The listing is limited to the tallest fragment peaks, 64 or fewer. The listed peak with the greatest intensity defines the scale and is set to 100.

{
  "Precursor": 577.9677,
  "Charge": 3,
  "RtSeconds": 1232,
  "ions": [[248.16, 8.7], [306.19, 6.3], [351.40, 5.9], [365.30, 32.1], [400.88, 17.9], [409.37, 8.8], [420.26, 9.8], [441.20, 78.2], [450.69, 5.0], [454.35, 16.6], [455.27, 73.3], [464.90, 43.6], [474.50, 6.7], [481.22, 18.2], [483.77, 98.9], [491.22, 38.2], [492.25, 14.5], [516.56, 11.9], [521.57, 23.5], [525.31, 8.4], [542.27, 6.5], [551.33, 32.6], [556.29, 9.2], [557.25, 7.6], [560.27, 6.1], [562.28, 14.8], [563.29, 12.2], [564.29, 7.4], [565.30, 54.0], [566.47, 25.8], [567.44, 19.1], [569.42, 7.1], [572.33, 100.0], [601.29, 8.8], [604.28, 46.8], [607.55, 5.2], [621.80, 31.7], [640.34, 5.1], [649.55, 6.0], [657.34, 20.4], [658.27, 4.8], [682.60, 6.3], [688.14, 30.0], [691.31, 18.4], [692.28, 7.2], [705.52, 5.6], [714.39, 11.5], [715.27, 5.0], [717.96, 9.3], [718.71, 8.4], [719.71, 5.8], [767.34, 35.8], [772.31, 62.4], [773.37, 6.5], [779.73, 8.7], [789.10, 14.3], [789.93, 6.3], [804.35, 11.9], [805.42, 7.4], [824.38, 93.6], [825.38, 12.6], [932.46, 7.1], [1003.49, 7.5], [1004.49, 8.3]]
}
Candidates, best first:
1) (tmt)-SHFQAQLQQEMR: 0.99
Modifications: a TMT 6/10/11-plex tag on the N-terminus
Molecular formula: C71[13C]4H119N22[15N]O22S
Precursor error: +5.0 ppm
Bond coverage: 9 of 11
Protein match: GRIP and coiled-coil domain-containing protein 1 (Gcc1, Q9D4H2)
Protein's organism: Mus musculus
Residues the ladder does not order: S1-H2
Assignments:
306.19,y2
691.31,y5
804.35,y6
932.46,y7
1003.49,y8
454.35,b2
601.29,b3
365.30,b4²⁺
400.88,b5²⁺
464.90,b6²⁺
521.57,b7²⁺
649.55,b9²⁺
779.73,b11²⁺
572.33,prec-H2O³⁺
692.28,y5 13C
805.42,y6 13C

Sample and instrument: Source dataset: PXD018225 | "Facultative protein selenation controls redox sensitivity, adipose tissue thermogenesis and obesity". The biological material was derived from Mus musculus. Protease: trypsin. Fragmentation by CID; spectra measured on LTQ Orbitrap Velos. Fragments were measured at unit resolution, so match them within 0.5 m/z.